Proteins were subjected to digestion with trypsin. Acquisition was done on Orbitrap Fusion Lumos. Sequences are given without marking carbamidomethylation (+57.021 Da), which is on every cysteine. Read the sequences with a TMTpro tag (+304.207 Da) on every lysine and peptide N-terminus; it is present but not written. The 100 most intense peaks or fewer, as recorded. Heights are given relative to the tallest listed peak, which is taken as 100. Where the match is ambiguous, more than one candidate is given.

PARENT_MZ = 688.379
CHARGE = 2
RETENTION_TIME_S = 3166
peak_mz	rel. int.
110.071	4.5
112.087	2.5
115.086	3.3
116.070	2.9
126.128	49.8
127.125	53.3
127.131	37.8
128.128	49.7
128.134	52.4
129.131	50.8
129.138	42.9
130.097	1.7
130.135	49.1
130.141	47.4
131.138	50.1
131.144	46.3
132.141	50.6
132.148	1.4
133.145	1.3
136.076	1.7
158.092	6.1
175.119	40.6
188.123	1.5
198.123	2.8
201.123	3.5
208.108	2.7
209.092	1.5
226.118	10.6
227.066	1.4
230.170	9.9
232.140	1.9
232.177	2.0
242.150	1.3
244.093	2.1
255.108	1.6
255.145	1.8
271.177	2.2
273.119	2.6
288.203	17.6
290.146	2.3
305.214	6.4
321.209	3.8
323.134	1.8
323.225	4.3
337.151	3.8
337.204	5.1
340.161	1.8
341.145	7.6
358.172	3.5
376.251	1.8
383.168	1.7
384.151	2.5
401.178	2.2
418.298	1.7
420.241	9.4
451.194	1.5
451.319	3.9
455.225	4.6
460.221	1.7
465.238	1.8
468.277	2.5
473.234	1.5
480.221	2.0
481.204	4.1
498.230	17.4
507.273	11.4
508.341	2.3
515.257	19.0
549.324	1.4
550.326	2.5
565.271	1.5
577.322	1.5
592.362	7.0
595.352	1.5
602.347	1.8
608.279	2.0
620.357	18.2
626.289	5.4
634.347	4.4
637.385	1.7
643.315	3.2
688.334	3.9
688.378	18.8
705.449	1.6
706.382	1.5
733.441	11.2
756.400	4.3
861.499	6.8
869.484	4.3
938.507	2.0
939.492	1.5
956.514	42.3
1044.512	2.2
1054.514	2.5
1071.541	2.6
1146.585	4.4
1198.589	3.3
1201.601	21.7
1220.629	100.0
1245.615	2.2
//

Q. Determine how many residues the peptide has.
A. Number of residues: 9.

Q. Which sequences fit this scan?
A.
1) DSLIQPQDR | 99%

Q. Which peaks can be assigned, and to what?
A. 112.087 [imm(R-NH3)], 126.128 [reporter ion], 127.125 [reporter ion], 127.131 [reporter ion], 128.128 [reporter ion], 128.134 [reporter ion], 129.131 [reporter ion], 129.138 [reporter ion], 130.135 [reporter ion], 130.141 [reporter ion], 131.138 [reporter ion], 131.144 [reporter ion], 132.141 [reporter ion], 132.148 [reporter ion], 133.145 [reporter ion], 158.092 [y1-NH3], 175.119 [y1], 198.123 [int(QP-CO)], 201.123 [int(SL)], 226.118 [int(QP)], 242.150 [int(IQ)], 244.093 [int(QD)], 273.119 [y2-NH3], 290.146 [y2], 305.214 [tag ion], 341.145 [int(PQD)], 401.178 [y3-NH3], 420.241 [b1], 498.230 [y4-NH3], 507.273 [b2], 515.257 [y4], 592.362 [a3], 602.347 [b3-H2O], 620.357 [b3], 626.289 [y5-NH3], 643.315 [y5], 688.378 [p 2+], 705.449 [a4], 733.441 [b4], 756.400 [y6], 861.499 [b5], 869.484 [y7], 938.507 [y8-H2O], 939.492 [y8-NH3], 956.514 [y8]

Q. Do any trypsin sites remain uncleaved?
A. There are none.

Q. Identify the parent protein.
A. Inner nuclear membrane protein Man1 (Lemd3, Q9WU40), residues 711 to 719.

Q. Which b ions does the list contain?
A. b1, b2, b3, b4 and b5.

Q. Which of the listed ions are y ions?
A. y1, y2, y4, y5, y6, y7 and y8.